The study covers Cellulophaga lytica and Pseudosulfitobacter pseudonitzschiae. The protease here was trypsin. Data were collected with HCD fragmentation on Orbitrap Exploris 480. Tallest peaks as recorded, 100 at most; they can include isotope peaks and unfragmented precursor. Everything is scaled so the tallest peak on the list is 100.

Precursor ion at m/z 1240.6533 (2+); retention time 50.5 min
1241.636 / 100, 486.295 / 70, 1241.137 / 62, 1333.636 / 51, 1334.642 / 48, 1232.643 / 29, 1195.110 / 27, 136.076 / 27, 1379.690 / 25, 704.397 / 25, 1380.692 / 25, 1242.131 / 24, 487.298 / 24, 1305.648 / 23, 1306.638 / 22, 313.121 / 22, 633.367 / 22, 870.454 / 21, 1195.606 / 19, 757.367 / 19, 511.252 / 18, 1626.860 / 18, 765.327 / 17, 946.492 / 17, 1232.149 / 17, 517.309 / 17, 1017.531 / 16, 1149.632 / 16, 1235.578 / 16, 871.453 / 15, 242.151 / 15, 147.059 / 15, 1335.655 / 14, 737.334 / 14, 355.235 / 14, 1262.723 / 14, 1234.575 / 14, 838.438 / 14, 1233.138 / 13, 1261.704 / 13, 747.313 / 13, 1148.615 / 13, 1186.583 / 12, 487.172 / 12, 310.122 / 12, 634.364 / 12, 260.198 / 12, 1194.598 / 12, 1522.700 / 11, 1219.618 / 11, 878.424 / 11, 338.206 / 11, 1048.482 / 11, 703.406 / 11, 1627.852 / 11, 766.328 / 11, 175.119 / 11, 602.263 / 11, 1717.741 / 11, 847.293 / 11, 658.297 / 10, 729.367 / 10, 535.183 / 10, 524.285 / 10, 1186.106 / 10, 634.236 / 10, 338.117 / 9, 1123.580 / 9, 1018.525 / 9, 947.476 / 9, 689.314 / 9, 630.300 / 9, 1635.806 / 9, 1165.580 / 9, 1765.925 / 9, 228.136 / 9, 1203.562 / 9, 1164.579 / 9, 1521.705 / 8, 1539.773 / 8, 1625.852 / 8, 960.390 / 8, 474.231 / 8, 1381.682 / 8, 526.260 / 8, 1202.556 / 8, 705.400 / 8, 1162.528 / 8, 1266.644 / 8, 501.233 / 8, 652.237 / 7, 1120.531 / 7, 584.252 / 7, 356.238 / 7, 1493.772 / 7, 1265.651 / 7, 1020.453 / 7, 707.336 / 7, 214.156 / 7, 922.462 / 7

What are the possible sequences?
QLLADSNISNYITETIAFPEIK (0.99)

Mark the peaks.
y2 +IK	260.198
y4 +PE	486.295
y5 +F	633.367
y6 +A	704.397
y10	1148.615
y11 +I	1261.704
y14 +SNY	1625.852
b2 +QL	242.151
b3 +L	355.235
b11	1219.618
b3-NH3	338.206
b8-NH3	838.438
b11-NH3	1202.556
a2	214.156
precursor-NH3 2+	1232.149
Y immonium	136.076
b3 M+1	356.238
y4 M+1	487.298
y6 M+1	705.400
b11-NH3 M+1	1203.562
precursor-NH3 2+ M+1	1232.643
precursor-NH3 2+ M+2	1233.138